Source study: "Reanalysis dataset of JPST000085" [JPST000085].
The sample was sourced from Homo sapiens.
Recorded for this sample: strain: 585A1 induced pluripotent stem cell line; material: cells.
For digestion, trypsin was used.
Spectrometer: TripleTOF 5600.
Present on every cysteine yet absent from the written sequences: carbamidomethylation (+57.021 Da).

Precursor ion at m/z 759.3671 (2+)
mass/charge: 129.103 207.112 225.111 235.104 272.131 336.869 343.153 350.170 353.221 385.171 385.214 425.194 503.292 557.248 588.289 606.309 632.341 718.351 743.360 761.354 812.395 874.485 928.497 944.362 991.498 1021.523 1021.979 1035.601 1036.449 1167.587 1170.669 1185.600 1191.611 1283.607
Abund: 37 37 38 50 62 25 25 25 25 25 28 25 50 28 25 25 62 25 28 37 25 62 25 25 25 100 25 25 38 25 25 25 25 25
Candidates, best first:
#1 SFDFFLEETLGGR [0.90]
Precursor mass error: -0.1 ppm
Bond coverage: 4 of 12
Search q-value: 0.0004
Protein: UDP-glucuronosyltransferase 3A2 (UGT3A2, Q3SY77)
Residues: 92-104
Neutral mass: 1516.720 Da
Order taken from the database: S1-F2, D3-F4, F5-E7, T9-R13
Peak annotations: 207.112 -> a2; 235.104 -> b2; 272.131 -> y3-NH3; 385.214 -> y4-NH3; 503.292 -> y5; 632.341 -> y6; 743.360 -> y7-H2O; 1021.523 -> y9; 1283.607 -> y11